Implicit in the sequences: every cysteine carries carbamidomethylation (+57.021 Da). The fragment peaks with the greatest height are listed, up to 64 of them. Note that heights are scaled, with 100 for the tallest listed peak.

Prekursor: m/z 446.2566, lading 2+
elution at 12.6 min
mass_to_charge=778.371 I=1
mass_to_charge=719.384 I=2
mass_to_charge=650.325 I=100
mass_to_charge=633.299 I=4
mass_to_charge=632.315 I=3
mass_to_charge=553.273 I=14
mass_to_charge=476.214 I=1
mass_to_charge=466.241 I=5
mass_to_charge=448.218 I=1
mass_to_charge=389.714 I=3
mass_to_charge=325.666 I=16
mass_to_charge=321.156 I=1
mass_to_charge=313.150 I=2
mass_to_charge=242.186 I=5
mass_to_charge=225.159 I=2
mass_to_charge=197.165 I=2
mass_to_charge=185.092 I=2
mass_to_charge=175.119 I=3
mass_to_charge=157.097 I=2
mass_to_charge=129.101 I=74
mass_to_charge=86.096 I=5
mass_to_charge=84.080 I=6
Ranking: {"LKPSGAYR": "high"}
Formula: C40H66N12O11
Monoisotopic mass: 890.4974 Da
Mass error: +1.4 ppm
Matched intensity: 69%
Backbone bonds with an ion: 5 of 7
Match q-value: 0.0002
Protein match: Cytochrome c1, heme protein (TGME49_246540, A0A125YTU2)
Position in protein: 66-73
Order not fixed by the main ion series: G5-Y7
Ions assigned: y1 (175.119) | y4 (466.241) | y5 (553.273) | y6 (650.325) | y6²⁺ (325.666) | y7²⁺ (389.714) | b2 (242.186) | y2-NH3 (321.156) | y6-H2O (632.315) | y6-NH3 (633.299) | b2-NH3 (225.159) | int(PS-CO) (157.097) | int(PS) (185.092) | int(PSGA) (313.150) | int(PSGAY) (476.214) | immonium K-NH3 (84.080) | immonium L/I (86.096)

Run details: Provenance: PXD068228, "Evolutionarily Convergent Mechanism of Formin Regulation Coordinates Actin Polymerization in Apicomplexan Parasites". The analysed material came from Toxoplasma gondii ME49. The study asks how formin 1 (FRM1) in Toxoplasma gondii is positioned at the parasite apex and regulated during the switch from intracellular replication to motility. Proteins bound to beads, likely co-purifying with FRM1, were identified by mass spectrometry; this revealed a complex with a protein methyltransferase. Sample details: strain: ME49; extract: in-gel tryptic digest. enzyme=trypsin. Spectrometer: Orbitrap Eclipse.